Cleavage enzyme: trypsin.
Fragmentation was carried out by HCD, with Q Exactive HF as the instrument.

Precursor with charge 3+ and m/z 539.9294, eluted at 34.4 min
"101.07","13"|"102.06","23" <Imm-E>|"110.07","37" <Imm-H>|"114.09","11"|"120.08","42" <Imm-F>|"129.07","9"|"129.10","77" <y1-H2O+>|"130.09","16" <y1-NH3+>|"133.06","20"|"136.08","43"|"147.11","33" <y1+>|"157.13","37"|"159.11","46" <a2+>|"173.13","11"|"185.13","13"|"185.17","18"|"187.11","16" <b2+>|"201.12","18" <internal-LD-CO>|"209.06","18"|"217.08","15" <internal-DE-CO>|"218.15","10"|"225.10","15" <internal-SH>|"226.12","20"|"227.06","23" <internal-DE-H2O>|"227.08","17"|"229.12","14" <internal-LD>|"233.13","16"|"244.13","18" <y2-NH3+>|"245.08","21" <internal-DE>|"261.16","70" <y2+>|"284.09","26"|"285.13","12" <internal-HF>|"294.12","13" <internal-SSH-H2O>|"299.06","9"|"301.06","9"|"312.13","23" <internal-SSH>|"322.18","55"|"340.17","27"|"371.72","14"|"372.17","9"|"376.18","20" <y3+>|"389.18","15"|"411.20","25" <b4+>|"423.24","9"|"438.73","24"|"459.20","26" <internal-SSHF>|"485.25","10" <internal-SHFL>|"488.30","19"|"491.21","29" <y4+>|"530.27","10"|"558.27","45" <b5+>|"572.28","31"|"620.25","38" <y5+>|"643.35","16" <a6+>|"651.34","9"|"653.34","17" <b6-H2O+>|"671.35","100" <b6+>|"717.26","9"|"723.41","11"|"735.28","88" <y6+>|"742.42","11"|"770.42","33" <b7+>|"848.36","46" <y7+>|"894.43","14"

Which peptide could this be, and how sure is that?
* VSSHFLVLDEDDNK, probability 99%

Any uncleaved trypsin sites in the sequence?
Zero.

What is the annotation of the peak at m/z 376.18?
Ion: y3+. m/z: 376.18. Corresponds to the last 3 residues (DNK), charge 1+.